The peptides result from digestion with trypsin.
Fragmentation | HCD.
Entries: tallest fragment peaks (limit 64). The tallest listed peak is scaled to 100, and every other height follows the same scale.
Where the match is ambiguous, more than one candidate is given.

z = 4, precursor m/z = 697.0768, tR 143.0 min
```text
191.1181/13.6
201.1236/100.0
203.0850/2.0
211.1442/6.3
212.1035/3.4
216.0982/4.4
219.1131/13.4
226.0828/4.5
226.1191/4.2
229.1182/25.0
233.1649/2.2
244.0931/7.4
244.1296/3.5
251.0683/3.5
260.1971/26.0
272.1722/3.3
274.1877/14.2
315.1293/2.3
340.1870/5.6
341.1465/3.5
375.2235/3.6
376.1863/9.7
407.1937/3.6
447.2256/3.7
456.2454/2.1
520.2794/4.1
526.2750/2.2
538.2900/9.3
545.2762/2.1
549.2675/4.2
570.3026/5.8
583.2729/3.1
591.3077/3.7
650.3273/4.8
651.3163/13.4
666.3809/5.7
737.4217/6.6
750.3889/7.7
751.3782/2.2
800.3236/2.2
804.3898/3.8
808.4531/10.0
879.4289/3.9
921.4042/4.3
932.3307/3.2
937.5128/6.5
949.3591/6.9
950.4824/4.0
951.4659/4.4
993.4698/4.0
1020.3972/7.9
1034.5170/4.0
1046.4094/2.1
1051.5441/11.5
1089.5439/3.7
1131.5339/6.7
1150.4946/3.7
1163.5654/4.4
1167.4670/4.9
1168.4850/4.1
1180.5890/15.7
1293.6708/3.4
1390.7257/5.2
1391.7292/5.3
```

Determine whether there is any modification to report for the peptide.
No, none.

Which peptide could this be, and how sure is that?
DIFAMDDKSENEPIENEAAKYDLK, secure, 99%

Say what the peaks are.
FA-CO internal: 191.1181
a2+: 201.1236
AM internal: 203.0850
PI internal: 211.1442
EN-CO internal: 216.0982
FA internal: 219.1131
EN-H2O internal: 226.0828
b2+: 229.1182
EN internal: 244.0931
DK internal: 244.1296
y2+: 260.1971
NEA internal: 315.1293
EPI internal: 340.1870
NEP internal: 341.1465
y3+: 375.2235
b3+: 376.1863
KYD internal: 407.1937
b4+: 447.2256
y4-H2O+: 520.2794
y9++: 526.2750
y4+: 538.2900
y14+++: 545.2762
PIENE internal: 583.2729
y5+: 666.3809
y6+: 737.4217
y13-H2O++: 751.3782
y7+: 808.4531
y8+: 937.5128
y9-NH3+: 1034.5170
y9+: 1051.5441
y10-NH3+: 1163.5654
y10+: 1180.5890
y11+: 1293.6708
y12+: 1390.7257
y12+ M+1: 1391.7292

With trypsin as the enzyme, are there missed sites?
2 found, after K8 and K20.